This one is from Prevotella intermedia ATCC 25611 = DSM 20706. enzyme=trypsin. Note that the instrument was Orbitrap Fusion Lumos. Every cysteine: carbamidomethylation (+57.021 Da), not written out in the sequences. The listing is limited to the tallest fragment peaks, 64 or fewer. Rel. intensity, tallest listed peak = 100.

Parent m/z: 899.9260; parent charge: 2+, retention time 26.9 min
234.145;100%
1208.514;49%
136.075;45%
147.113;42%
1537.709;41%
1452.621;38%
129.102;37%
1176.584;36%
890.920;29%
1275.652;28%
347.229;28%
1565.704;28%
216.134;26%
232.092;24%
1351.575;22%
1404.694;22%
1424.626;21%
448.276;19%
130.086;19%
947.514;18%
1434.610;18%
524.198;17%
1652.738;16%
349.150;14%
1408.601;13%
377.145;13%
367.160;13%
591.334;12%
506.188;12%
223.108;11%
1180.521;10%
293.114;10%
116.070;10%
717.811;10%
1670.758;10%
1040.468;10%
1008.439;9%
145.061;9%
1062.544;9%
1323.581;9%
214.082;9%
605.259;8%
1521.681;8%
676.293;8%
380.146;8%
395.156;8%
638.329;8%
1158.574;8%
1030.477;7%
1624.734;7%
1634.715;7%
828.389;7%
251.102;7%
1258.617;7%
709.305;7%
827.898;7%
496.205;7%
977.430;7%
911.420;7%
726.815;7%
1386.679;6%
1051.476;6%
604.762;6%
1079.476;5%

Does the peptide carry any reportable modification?
Yes, it is modified: deamidation on Q12.

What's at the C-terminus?
Lysine, symbol K.

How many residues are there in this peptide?
The peptide has 16 residues.

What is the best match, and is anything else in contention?
SGSYEVNERAEQ[Deamidated]TLSK
Conf.: 95%

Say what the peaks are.
147.113,y1
234.145,y2
347.229,y3
448.276,y4
1062.544,y9
1176.584,y10
1275.652,y11
638.329,y11++
1404.694,y12
827.898,y14++
145.061,b2
232.092,b3
395.156,b4
524.198,b5
1351.575,b12
676.293,b12++
1452.621,b13
726.815,b13++
1565.704,b14
1652.738,b15
129.102,y1-H2O
130.086,y1-NH3
216.134,y2-H2O
1158.574,y10-H2O
1258.617,y11-NH3
1386.679,y12-H2O
214.082,b3-H2O
377.145,b4-H2O
506.188,b5-H2O
605.259,b6-H2O
1434.610,b13-H2O
717.811,b13-H2O++
1634.715,b15-H2O
367.160,a4
496.205,a5
1323.581,a12
1424.626,a13
1537.709,a14
1624.734,a15
890.920,precursor-H2O++
223.108,int. SY-CO
251.102,int. SY
293.114,int. YE
380.146,int. SYE
136.075,Y immonium

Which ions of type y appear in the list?
y1, y2, y3, y4, y9, y10, y11, y12 and y14.

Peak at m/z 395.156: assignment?
Peak at m/z 395.156, assigned b4: the first 4 residues (SGSY), charge 1+.

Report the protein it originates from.
OmpA-like domain-containing protein (CTI16_00905, A0AAJ3V961), residues 157 to 172.